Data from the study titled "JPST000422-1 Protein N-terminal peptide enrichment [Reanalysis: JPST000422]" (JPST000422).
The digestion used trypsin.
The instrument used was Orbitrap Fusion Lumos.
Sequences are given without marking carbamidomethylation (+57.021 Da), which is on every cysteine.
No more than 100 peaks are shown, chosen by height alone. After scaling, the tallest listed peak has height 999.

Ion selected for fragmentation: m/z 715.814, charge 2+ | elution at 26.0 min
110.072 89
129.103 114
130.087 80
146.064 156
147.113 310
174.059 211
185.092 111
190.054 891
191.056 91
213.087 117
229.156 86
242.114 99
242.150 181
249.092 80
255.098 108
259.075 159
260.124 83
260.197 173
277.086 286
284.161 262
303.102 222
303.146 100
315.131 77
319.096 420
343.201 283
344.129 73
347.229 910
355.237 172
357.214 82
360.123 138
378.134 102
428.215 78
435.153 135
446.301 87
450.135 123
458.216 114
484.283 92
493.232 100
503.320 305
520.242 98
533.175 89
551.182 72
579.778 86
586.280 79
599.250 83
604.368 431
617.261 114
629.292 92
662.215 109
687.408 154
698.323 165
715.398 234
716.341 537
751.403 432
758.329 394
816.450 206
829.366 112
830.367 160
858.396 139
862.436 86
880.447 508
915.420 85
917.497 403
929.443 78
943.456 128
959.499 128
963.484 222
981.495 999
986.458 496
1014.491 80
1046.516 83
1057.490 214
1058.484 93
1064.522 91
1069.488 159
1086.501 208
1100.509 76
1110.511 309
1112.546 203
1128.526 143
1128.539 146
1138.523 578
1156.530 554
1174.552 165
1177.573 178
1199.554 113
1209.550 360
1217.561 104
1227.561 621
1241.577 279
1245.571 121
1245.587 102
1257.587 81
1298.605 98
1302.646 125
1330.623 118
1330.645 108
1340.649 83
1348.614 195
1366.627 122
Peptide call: [Acetyl]-M[Oxidation]EMTEM[Oxidation]TGVSLK (confidence 0.75); [Acetyl]-MEM[Oxidation]TEM[Oxidation]TGVSLK (confidence 0.25)
Observed mass: 1429.613 Da
Marked peaks (first sequence): [(147.113, "y1"), (260.197, "y2"), (347.229, "y3"), (446.301, "y4"), (503.320, "y5"), (604.368, "y6"), (751.403, "y7"), (880.447, "y8"), (981.495, "y9"), (1241.577, "y11"), (190.054, "b1"), (319.096, "b2"), (450.135, "b3"), (551.182, "b4"), (129.103, "y1-18"), (130.087, "y1-17"), (687.408, "y7-64"), (816.450, "y8-64"), (862.436, "y8-18"), (917.497, "y9-64"), (963.484, "y9-18"), (1177.573, "y11-64"), (255.098, "b2-64"), (533.175, "b4-18"), (662.215, "b5-18"), (357.214, "internal GVSL"), (360.123, "internal TEM[Oxidation]-18"), (378.134, "internal TEM[Oxidation]"), (435.153, "internal EM[Oxidation]TG"), (191.056, "b1 13C")]